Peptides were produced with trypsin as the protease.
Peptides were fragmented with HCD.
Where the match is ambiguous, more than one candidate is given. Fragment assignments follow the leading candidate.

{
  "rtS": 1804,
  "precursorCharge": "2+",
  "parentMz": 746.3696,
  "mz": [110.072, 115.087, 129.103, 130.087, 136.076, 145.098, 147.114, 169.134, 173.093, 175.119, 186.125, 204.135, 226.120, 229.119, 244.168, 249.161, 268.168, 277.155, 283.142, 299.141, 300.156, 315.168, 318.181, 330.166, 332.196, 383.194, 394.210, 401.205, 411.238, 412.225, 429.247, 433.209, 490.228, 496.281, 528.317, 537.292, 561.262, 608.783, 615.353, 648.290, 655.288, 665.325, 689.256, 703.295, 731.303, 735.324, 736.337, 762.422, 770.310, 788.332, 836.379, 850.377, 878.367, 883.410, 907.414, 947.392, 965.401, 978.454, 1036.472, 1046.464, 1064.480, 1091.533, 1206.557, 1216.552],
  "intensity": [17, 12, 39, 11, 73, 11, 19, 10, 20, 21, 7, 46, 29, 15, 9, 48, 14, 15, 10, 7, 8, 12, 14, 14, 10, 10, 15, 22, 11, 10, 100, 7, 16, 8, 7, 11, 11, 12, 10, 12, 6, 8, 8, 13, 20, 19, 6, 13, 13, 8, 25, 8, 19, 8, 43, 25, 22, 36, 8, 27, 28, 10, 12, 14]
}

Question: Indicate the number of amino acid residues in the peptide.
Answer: 16 residues.

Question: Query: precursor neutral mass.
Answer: Neutral mass: 1490.725 Da; formula: (m/z − 1.00728) × 2.

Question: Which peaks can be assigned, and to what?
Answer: y10 907.414, y1-H2O 129.103, y11 978.454, y9 836.379, b4 401.205, b2 173.093, y1 147.114, y8 735.324, b3-H2O 268.168, y3 318.181, TLD internal 330.166, y13 1206.557, y7 648.290, y1-NH3 130.087, y6 561.262, a2 145.098, y12 1091.533, b4-H2O 383.194, b5-H2O 496.281, DLA internal 300.156

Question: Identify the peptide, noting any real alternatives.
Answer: ATLDLAATSSGGEGNK
Chance of being right: 99%

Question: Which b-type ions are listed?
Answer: b2 and b4.

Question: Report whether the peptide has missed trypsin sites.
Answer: No.

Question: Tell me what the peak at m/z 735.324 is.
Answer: The ion y8 accounts for m/z 735.324: the last 8 residues (SSGGEGNK), charge 1+.

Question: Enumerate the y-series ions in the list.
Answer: y1, y3, y6, y7, y8, y9, y10, y11, y12 and y13.